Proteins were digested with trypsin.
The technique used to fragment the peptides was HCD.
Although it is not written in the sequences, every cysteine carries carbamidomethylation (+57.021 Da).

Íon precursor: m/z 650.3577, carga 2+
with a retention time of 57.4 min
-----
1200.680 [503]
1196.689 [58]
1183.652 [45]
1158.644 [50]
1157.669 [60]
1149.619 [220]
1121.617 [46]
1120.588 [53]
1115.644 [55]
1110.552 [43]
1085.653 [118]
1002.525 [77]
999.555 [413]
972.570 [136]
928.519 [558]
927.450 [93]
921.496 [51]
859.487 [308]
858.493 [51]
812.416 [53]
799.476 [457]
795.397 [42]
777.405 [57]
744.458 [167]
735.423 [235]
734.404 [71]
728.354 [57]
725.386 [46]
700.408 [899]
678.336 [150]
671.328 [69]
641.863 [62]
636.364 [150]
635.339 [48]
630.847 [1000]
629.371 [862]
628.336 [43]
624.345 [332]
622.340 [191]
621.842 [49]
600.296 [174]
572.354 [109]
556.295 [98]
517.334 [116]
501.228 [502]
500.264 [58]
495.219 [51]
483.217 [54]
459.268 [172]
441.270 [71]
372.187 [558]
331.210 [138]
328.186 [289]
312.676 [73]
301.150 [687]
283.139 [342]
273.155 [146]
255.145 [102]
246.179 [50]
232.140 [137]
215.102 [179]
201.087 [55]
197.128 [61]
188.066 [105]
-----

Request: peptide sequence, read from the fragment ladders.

With a charge of 2+, the precursor at m/z 650.3577 amounts to 1298.701 Da as a neutral molecule.

y ions: C-terminus first, starting mass water plus a proton (19.018):
y2 232.140: +213.122 = a gap (could be G + R, or N + V, in either order)
y3 331.210: +99.070 = V
y4 459.268: +128.058 = Q
y5 572.354: +113.086 = L/I
y6 629.371: +57.017 = G
y7 700.408: +71.037 = A
y8 799.476: +99.068 = V
y9 928.519: +129.043 = E
y10 999.555: +71.036 = A
Beyond the last y ion, up to the whole peptide (MH+): 300.15 = a stretch of undetermined residues

b ladder from the N-terminus, baseline proton = 1.007:
b? 188.066: +187.059 = a stretch of undetermined residues
b? 301.150: +113.084 = L/I
b? 372.187: +71.037 = A
b? 501.228: +129.041 = E
b? 600.296: +99.068 = V
b? 671.328: +71.032 = A
b? 728.354: +57.026 = G

That gives {187.059}LAEVAGLQV{213.122}; these steps do not settle the rest. Each L may be isoleucine.

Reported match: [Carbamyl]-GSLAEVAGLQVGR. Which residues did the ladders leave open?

[Carbamyl]-GS weighs 187.059, for the gap of 187.059.
GR weighs 213.123, for the gap of 213.122.
Calculated mass 1298.694 Da; observed 1298.701 Da.

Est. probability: 90%
Ions assigned:
- 232.140: y2
- 331.210: y3
- 459.268: y4
- 572.354: y5
- 629.371: y6
- 700.408: y7
- 799.476: y8
- 928.519: y9
- 999.555: y10
- 188.066: b2
- 301.150: b3
- 372.187: b4
- 501.228: b5
- 600.296: b6
- 671.328: b7
- 728.354: b8
- 283.139: b3-H2O
- 483.217: b5-H2O
- 273.155: a3
- 201.087: int(AE)